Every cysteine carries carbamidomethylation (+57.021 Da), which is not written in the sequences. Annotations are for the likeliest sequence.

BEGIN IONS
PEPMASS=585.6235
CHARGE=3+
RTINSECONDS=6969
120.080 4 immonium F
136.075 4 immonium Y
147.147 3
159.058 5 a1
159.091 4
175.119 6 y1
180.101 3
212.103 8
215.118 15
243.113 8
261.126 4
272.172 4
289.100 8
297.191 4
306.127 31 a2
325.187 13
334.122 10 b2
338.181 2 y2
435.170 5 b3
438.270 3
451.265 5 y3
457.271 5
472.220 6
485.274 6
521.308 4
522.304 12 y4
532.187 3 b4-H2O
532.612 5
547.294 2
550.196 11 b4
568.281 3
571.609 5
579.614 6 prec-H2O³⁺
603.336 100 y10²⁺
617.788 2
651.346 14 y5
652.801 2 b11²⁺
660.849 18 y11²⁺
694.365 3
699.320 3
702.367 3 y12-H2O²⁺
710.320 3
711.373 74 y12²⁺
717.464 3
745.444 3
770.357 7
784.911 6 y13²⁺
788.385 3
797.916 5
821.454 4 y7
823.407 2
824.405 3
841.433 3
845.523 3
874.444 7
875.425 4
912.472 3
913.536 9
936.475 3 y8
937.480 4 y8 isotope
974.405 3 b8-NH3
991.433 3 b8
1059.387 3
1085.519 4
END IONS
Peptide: [+26.0157]-CFTDIRDGIEALYR
Reliability: fairly confident, 85%
Calculated monoisotopic mass: 1753.8458 Da
Precursor mass error: +1.7 ppm
Explained intensity: 65%
Stretches of unproven order: I5-R6

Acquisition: Peptides were generated by digestion with trypsin. MS/MS acquired on Orbitrap Fusion Lumos.